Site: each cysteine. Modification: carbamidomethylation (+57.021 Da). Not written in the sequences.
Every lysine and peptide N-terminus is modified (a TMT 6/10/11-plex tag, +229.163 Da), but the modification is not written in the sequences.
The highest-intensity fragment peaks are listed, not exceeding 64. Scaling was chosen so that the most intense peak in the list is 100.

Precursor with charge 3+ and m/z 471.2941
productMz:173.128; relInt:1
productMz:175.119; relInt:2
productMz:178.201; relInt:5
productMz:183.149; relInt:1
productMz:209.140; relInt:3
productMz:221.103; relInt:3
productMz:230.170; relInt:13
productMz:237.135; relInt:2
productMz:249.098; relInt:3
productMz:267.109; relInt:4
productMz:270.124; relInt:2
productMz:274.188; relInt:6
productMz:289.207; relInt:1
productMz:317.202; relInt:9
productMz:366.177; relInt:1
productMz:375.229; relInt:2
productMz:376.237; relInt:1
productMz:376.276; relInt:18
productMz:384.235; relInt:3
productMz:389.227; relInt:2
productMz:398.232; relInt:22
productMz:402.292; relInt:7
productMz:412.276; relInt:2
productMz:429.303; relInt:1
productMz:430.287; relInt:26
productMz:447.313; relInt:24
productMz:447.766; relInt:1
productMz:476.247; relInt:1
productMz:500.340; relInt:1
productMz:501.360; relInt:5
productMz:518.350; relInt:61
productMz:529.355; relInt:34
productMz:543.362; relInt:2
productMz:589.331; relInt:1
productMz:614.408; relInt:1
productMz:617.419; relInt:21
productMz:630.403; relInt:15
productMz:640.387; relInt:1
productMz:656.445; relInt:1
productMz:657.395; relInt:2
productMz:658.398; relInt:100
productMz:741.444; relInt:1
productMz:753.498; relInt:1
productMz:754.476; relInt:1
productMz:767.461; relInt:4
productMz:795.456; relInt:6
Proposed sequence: SIVEHVAAK (prob. 99%)
Modified residues: only the fixed ones | Elemental formula: C58[13C]8H112N14[15N]2O17 | Monoisotopic mass: 1410.8600 Da | Matched intensity: 91% | Protein: Phosphoserine phosphatase (Psph, Q99LS3) | Protein positions: 114-122 | Measured neutral mass: 1410.860 Da
Assigned peaks: 209.140 internal HV-CO, 230.170 whole tag, 237.135 internal HV, 249.098 internal EH-H2O, 267.109 internal EH, 289.207 a1, 317.202 b1, 366.177 internal VEH, 376.276 y1, 389.227 b5-H2O²⁺, 398.232 b5²⁺, 402.292 a2, 412.276 b2-H2O, 429.303 y2-H2O, 430.287 b2, 447.313 y2, 447.766 b6²⁺, 500.340 y3-H2O, 501.360 a3, 518.350 y3, 529.355 b3, 617.419 y4, 630.403 a4, 640.387 b4-H2O, 658.398 b4, 754.476 y5, 767.461 a5, 795.456 b5

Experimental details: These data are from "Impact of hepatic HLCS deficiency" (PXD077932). Sample from Mus musculus. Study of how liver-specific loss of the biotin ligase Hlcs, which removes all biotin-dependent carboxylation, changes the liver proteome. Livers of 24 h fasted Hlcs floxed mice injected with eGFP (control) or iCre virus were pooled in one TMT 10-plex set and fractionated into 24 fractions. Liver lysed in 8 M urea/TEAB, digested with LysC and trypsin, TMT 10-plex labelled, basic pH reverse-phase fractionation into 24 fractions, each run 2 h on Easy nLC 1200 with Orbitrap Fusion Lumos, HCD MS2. Conditions of this sample: run type: fraction series; material: liver; genotype: Hlcs floxed; time: 24 h fasted; tmt mix: eGFP-injected control and iCre-injected Hlcs liver knockout; fraction: 8. Protease: trypsin. Measured on Orbitrap Fusion Lumos (HCD).